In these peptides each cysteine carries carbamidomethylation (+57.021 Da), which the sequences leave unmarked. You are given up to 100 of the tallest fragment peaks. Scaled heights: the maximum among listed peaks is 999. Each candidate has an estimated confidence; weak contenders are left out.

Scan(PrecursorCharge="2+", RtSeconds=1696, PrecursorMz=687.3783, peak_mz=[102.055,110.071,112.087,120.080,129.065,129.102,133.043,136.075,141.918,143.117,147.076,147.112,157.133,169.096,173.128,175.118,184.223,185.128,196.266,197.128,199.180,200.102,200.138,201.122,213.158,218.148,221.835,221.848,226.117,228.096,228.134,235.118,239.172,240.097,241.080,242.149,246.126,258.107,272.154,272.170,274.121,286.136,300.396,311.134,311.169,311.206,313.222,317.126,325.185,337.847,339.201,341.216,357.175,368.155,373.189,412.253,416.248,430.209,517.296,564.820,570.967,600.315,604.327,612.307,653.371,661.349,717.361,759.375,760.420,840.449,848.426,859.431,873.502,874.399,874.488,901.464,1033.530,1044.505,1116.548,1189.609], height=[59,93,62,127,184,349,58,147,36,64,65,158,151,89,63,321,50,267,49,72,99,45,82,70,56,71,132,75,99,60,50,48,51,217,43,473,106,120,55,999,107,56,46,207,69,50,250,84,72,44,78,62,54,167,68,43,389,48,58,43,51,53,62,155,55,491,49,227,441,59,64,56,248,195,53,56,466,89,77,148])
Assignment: IAGVCLVGSTPTAK, 0.99
Chemical formula: C59H104N16O19S; Monoisotopic mass: 1372.7384 Da; Mass error: +2.6 ppm; Explained intensity: 44%; Bonds covered: 11 of 13; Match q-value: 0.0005; Order not shown by the fragments: I1-A2, P11-T12
Explained peaks: y(7) (661.35), b(3) (242.15), y(10) (1033.53), y(8) (760.42), y(4) (416.25), y(1)-H2O (129.10), b(2) (185.13), a(4) (313.22), y(9) (873.50), y(1) (147.11), a(2) (157.13), y(12) (1189.61), internal GVC (317.13), y(2)-H2O (200.14), y(2) (218.15), y(2)-NH3 (201.12), internal VCL (373.19), y(6) (604.33), b(4) (341.22), y(5) (517.30), imm C(cam) (133.04), internal STP (286.14), internal AGV (228.13), internal GVCL (430.21)

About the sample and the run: Experimental condition: organism: Homo sapiens; material: ancient dental calculus; protein fraction: insoluble (GuHCl). Digestion: trypsin.